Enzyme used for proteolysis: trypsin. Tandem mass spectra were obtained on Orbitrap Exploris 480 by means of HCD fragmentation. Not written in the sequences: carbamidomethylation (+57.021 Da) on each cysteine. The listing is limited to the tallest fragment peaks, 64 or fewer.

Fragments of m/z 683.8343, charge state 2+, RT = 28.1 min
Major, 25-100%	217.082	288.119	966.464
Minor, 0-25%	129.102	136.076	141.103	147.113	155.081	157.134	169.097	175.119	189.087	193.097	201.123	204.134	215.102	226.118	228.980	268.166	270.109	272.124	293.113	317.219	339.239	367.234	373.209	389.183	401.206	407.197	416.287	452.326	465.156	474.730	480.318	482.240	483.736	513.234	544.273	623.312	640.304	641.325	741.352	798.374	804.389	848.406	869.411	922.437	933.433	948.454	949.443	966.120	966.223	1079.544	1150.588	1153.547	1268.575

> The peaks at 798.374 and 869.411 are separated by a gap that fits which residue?
The spacing comes out at 71.037. That corresponds to alanine (A), residue mass 71.037.

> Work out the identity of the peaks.
* 966.46 = y10
* 288.12 = b3
* 217.08 = b2
* 483.74 = y10^2
* 798.37 = y8
* 869.41 = y9
* 373.21 = a4
* 136.08 = imm(Y)
* 189.09 = a2
* 169.10 = internal PA
* 949.44 = y10-NH3
* 948.45 = y10-H2O
* 141.10 = internal PA-CO
* 640.30 = y6
* 175.12 = y1
* 474.73 = y10-H2O^2
* 401.21 = b4
* 1150.59 = y12
* 741.35 = y7
* 226.12 = internal PAG
* 270.11 = b3-H2O
* 1079.54 = y11
* 482.24 = y4

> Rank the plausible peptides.
SEAIPAGTGTYGSR - very strong

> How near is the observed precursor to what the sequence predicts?
Against the calculated m/z of 683.8335, the error is +1.2 ppm.